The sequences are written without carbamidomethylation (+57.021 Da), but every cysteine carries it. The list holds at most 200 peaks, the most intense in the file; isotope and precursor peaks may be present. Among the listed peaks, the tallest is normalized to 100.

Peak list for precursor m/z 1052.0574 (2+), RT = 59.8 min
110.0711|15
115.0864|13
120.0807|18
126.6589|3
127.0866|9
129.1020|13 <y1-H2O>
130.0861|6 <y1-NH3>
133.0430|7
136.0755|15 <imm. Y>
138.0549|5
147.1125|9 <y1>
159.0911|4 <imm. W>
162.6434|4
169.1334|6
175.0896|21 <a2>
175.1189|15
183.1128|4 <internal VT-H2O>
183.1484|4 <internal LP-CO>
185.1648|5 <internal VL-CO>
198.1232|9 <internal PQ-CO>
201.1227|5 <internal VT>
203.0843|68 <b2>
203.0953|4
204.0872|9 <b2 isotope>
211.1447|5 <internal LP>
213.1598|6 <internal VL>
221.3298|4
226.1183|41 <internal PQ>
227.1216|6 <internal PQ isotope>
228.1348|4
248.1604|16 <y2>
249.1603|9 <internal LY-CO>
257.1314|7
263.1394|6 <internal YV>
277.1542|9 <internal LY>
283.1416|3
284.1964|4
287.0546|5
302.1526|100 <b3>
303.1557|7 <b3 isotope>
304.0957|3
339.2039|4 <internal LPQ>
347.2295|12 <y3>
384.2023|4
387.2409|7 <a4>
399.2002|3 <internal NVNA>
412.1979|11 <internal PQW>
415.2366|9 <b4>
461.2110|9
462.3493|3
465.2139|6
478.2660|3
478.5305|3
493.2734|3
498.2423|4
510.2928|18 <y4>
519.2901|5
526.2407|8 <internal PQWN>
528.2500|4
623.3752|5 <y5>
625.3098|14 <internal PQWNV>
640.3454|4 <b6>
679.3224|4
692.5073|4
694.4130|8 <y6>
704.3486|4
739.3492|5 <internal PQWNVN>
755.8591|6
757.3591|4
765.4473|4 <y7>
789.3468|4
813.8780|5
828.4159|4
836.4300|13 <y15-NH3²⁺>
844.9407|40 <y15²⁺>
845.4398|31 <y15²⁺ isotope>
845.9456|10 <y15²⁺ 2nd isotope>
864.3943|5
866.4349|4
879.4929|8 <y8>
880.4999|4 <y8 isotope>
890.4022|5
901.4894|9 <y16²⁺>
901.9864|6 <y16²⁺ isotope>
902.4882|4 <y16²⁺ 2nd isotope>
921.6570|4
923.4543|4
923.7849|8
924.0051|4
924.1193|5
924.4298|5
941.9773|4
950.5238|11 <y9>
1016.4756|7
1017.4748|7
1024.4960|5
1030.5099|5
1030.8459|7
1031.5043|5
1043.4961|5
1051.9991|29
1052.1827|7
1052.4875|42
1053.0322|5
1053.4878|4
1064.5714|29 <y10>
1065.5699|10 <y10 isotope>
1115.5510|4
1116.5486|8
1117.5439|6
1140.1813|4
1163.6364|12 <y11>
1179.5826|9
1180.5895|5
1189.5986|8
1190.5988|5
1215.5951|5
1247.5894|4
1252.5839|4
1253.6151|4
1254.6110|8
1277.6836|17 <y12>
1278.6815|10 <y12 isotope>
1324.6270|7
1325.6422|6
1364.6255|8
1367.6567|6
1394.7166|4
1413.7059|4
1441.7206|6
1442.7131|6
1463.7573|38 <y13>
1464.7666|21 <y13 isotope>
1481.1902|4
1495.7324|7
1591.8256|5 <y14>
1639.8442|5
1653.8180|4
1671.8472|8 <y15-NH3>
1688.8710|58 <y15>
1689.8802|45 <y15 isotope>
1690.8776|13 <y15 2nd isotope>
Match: AMVLPQWNVNANAALYVTK
Confidence in the match: very high
Modifications: none
Theoretical neutral mass: 2102.0983 Da
Explained intensity: 63%
Bond coverage: 17 of 18
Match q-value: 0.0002
Specificity: one end was not made by the enzyme
Order not shown by the fragments: A1-M2

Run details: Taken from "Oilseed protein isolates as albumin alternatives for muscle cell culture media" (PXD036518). Conditions of this sample: organism: Brassica napus; material: rapeseed protein isolate; extract: alkaline extraction, acid precipitation, soluble at pH 7.2, ultrafiltration 3 kDa. Proteins were digested with trypsin. Run on Orbitrap Exploris 480, fragmented with HCD.